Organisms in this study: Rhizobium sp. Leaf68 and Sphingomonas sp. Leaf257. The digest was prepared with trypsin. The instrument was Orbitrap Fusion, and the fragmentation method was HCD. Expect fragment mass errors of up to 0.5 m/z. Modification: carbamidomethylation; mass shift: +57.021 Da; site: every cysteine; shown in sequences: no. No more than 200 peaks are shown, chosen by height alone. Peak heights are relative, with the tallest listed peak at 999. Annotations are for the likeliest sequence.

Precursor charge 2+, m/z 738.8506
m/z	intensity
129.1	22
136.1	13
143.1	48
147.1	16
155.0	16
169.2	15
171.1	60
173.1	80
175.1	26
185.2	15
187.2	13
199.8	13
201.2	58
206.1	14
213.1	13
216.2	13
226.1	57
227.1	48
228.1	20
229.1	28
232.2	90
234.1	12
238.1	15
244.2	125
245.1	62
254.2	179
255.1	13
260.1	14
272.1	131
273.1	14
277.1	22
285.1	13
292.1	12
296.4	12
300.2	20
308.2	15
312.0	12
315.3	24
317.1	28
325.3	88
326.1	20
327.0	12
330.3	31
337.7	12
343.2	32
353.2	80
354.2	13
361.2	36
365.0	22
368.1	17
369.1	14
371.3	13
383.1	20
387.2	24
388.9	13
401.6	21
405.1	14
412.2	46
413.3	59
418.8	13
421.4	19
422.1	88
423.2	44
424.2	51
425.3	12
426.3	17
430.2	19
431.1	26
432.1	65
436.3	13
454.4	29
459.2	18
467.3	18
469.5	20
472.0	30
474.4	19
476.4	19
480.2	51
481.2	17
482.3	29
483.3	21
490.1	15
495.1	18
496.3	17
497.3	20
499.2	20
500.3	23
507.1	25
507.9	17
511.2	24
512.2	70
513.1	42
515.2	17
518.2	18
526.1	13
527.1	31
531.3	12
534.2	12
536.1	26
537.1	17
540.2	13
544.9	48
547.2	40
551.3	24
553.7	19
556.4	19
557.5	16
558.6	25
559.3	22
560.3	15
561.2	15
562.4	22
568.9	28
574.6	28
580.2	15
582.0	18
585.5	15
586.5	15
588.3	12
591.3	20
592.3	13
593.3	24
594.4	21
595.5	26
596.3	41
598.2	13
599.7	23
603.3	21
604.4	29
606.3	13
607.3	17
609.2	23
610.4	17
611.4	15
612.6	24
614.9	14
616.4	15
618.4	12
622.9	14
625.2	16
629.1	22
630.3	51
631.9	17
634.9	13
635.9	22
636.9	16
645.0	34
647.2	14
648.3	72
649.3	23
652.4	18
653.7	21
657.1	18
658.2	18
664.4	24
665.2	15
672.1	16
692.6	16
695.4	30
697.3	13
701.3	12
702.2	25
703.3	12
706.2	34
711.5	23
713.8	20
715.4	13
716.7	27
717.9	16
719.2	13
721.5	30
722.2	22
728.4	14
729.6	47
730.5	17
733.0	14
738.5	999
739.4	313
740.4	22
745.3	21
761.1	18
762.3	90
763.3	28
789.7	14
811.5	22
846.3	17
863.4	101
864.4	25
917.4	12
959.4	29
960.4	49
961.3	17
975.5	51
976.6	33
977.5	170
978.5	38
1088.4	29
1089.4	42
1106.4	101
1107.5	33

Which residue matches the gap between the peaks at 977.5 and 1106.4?
They sit 128.9 apart, and that matches glutamate (E) (residue mass 129.0).

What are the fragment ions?
175.1 y1, 232.2 y2, 361.2 y3, 432.1 y4, 547.2 y5, 648.3 y6, 762.3 y7, 863.4 y8, 977.5 y9, 1106.4 y10, 171.1 b2, 272.1 b3, 371.3 b4, 500.3 b5, 715.4 b7, 630.3 y6-H2O, 254.2 b3-H2O, 353.2 b4-H2O, 482.3 b5-H2O, 596.3 b6-H2O, 697.3 b7-H2O, 143.1 a2, 244.2 a3, 354.2 b4-H2O 13C, 649.3 y6 13C, 763.3 y7 13C, 864.4 y8 13C, 978.5 y9 13C, 1107.5 y10 13C

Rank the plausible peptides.
GLTVENTNTDAEGR, 99%

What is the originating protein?
Leucyl aminopeptidase family protein (N4G62_06045, A0ABU5LNT5, Sphingomonas sanguinis), residues 298 to 311; the same sequence is also encoded elsewhere (other genes: 4).

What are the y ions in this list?
y1, y2, y3, y4, y5, y6, y7, y8, y9 and y10.

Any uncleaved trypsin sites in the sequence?
The peptide contains none.

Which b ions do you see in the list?
b2, b3, b4, b5 and b7.